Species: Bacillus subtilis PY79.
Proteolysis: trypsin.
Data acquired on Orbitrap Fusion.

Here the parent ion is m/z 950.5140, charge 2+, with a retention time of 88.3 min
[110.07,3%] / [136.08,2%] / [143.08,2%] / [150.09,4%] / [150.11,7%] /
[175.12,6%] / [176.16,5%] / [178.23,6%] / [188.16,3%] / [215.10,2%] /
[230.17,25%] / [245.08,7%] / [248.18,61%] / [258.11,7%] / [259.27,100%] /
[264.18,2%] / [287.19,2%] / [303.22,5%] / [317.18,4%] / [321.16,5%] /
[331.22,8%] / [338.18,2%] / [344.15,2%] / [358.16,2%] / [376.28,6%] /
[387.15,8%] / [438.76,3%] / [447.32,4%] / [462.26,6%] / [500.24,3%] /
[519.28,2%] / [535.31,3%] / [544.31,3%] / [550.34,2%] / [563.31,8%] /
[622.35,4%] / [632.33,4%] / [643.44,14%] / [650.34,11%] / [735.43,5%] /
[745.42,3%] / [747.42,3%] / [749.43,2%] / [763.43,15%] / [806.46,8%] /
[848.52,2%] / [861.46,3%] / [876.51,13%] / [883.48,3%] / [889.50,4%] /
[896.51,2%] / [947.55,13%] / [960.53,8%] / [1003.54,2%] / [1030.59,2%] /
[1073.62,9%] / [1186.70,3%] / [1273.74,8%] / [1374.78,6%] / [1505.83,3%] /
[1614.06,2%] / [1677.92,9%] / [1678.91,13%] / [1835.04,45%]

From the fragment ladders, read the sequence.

Precursor (2+) at m/z 950.5140: neutral mass 1899.013 Da.

y ions: C-terminus first, starting mass water plus a proton (19.018):
y1 175.12: +156.10 = R
y2 338.18: +163.06 = Y
y4 550.34: +212.16 = a mass that would fit L/I + V
y? 749.43: +199.09 = a mass that would fit A + Q
y? 806.46: +57.03 = G
The gap from the last y ion to the whole peptide (MH+) is 1093.56, which corresponds to a gap (residues unknown)

b ions read from the N-terminal end; the starting point is a proton (1.007):
b1 331.22: +330.21 = T with the terminal +229.16
b2 462.26: +131.04 = M
b3 563.31: +101.05 = T
b4 650.34: +87.03 = S
b5 763.43: +113.09 = L/I
b6 876.51: +113.08 = L/I
b7 947.55: +71.04 = A

b 947.55 plus y 806.46 differs from the neutral mass plus two protons by 147.02 = M(+15.99)

From these steps alone: [+229.1629]-TMTSLLAM[+15.9949]G[199.09][212.16]YR. Each L may be isoleucine.

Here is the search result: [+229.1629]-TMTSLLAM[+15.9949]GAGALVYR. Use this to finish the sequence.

199.09 = AGA (calculated 199.096)
212.16 = LV (calculated 212.152)
Calculated mass 1899.016 Da; observed 1899.013 Da.

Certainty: secure
Ions assigned:
- whole tag, 230.17
- b5+, 763.43
- b6+, 876.51
- b7+, 947.55
- b4+, 650.34
- y11-CH4SO+, 1073.62
- y8+, 806.46
- y13-CH4SO+, 1273.74
- b1+, 331.22
- y10-CH4SO+, 960.53
- b3+, 563.31
- y1+, 175.12
- b2+, 462.26
- y14-CH4SO+, 1374.78
- a5+, 735.43
- y2-NH3+, 321.16
- a1+, 303.22
- y9-CH4SO+, 889.50
- b4-H2O+, 632.33
- a4+, 622.35
- y12-CH4SO+, 1186.70
- y15-CH4SO+, 1505.83
- b5-H2O+, 745.42
- a3+, 535.31
- y2+, 338.18
- a6+, 848.52
- b8-CH4SO+, 1030.59
- imm. Y, 136.08
- y7+, 749.43
- y4+, 550.34